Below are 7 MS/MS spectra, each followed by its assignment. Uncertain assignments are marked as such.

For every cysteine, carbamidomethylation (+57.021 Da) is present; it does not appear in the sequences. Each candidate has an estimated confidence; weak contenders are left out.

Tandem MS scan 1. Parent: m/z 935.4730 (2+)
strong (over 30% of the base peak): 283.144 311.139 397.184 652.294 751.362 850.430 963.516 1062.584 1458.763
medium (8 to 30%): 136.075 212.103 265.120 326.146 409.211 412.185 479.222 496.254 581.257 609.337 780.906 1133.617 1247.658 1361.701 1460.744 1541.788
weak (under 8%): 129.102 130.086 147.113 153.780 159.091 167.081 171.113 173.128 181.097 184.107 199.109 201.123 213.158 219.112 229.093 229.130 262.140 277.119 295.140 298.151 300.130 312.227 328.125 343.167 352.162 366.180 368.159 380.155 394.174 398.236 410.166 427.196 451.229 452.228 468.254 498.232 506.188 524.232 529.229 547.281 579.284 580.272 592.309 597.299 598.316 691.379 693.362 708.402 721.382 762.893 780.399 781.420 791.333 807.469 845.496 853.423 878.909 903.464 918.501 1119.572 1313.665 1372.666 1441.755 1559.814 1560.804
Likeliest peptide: FYTPNNAVLVVAGDFDK, probability 0.99
Cleavages seen: 15 of 16; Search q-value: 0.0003
What each peak is:
ion	m/z
y14	1458.763
y9	963.516
y7	751.362
a2	283.144
y10	1062.584
b2	311.139
y6	652.294
y8	850.430
int PNNA	397.184
y11	1133.617
y12	1247.658
imm(Y)	136.075
y5	581.257
int PNNAV	496.254
y15-H2O	1541.788
y3	409.211
int PN	212.103
int PNN	326.146
y13	1361.701
b3	412.185
int PNNAVL	609.337
int YT	265.120
y15++ isotope	780.906
y2	262.140
y15 isotope	1560.804
y15++	780.399
y15	1559.814
y1	147.113
int TPNN	427.196
y1-H2O	129.102
int PN-CO	184.107
b7-NH3	791.333
int NNA	300.130
y4	524.232
int AV	171.113
int TP-H2O	181.097
y1-NH3	130.086
y16-NH3++	853.423
int VLV	312.227
int VL	213.158
int TP	199.109
b10	1119.572
b3-H2O	394.174
int NAVL	398.236
int NN	229.093

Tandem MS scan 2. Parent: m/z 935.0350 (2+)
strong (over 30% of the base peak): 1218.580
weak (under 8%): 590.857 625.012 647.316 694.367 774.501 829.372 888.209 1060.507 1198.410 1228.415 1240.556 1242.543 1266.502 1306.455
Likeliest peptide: RIHLVLICICIMTVK, probability 0.60
What each peak is: no assignments

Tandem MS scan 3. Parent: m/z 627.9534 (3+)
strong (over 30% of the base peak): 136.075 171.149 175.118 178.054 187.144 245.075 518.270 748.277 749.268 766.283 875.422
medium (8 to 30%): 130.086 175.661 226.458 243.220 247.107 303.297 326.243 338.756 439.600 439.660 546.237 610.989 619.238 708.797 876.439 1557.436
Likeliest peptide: QYTEDELQDELNTQR, probability 0.90
Cleavages seen: 4 of 14; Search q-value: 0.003; Organism: Flavobacterium johnsoniae
What each peak is:
ion	m/z
y7	875.422
imm(Y)	136.075
y4	518.270
int ED	245.075
b6-NH3	749.268
b6	766.283
b6-H2O	748.277
y1	175.118
b5-H2O	619.238

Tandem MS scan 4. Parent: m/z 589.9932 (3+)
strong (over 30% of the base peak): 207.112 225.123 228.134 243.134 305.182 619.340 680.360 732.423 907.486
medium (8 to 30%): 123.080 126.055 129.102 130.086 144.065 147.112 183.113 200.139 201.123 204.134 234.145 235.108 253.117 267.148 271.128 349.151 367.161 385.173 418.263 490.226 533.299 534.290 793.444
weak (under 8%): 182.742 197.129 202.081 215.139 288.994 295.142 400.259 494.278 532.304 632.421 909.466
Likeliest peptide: AGVFFIGSGSILSNLASK, probability 0.90
Cleavages seen: 8 of 17; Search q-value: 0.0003; Organism: Flavobacterium johnsoniae
What each peak is:
ion	m/z
y6	619.340
y7	732.423
y3	305.182
b3	228.134
y4	418.263
y1-H2O	129.102
y4-NH3++	201.123
a3	200.139
y1	147.112
y2	234.145
y1-NH3	130.086
int GSG	202.081
y4-H2O	400.259
y5	532.304

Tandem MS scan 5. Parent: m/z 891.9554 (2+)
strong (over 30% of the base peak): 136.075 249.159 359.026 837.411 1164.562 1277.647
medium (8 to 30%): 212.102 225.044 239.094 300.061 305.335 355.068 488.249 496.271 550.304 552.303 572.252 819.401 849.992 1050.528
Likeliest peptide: YIQTINNVTADDIFR, probability 0.90
Cleavages seen: 5 of 14; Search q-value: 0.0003; Organism: Flavobacterium johnsoniae
What each peak is:
ion	m/z
y10	1164.562
y7	837.411
imm(Y)	136.075
y11	1277.647
a2	249.159
b4-H2O	488.249
y9	1050.528
y4	550.304
y7-H2O	819.401

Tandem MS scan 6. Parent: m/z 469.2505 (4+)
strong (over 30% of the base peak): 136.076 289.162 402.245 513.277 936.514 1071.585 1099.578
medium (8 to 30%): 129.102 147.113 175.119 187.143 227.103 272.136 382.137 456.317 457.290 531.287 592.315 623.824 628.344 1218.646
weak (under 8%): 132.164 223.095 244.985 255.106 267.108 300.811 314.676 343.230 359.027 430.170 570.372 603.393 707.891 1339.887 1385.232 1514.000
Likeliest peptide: KTIIVDEHYFPEINR, probability 0.99
Cleavages seen: 9 of 14; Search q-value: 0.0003; Organism: Flavobacterium johnsoniae
What each peak is:
ion	m/z
y3	402.245
b9	1099.578
b8	936.514
y4-H2O	513.277
imm(Y)	136.076
a9	1071.585
y2	289.162
y4	531.287
y1	175.119
b10++	623.824
y5	628.344
y2-NH3	272.136
int DEH	382.137
int PE	227.103
b4	456.317
b3	343.230
y5++	314.676
int EHY	430.170
int EH	267.108

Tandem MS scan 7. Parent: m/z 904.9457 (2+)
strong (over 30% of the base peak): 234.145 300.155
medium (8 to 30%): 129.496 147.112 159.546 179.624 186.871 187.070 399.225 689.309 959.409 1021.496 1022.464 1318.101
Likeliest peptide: DAIVQFNGGCTAEIVSK, probability 0.90
Cleavages seen: 6 of 16; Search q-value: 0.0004
What each peak is:
ion	m/z
b3	300.155
y2	234.145
y10	1021.496
b4	399.225
y1	147.112
b2	187.070

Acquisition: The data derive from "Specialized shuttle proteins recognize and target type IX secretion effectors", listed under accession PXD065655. Sample origin: Flavobacterium johnsoniae. Proteins were proteolysed with trypsin. The instrument used was Q Exactive Plus. Fragment m/z values are singly charged equivalents where a charge could be assigned, and as recorded otherwise.